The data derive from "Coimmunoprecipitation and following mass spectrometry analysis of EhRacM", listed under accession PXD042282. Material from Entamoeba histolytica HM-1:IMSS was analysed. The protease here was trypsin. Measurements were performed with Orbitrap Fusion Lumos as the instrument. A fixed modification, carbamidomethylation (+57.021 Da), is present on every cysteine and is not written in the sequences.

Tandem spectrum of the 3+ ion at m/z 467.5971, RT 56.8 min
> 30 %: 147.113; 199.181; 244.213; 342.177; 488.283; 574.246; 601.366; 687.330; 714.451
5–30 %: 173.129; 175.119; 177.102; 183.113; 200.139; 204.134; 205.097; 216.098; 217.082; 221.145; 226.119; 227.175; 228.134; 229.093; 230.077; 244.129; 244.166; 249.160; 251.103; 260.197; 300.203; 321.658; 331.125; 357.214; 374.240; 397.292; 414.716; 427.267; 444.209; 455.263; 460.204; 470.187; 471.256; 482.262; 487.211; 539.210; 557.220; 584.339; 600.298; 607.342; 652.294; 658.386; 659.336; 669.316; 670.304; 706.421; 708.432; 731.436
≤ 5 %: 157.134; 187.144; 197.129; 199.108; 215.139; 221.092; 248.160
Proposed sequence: DKTDNLLLNNIK (firm, 99%)
Modified residues: none
Chemical formula: C60H105N17O21
Bonds covered: 9 of 11
Peak identities:
mz,ion
147.113,y1
199.181,int LL-CO
200.139,int NL-CO
217.082,int TD
226.119,b2-H2O
227.175,int LL
228.134,int NL
229.093,int NN
230.077,int DN
244.129,b2
260.197,y2
331.125,int TDN
342.177,int LNN
357.214,y3-NH3
374.240,y3
444.209,int TDNL
455.263,int LLNN
460.204,b4
471.256,y4-NH3
488.283,y4
557.220,b5-NH3
574.246,b5
584.339,y5-NH3
601.366,y5
659.336,a6
669.316,b6-H2O
670.304,b6-NH3
687.330,b6
714.451,y6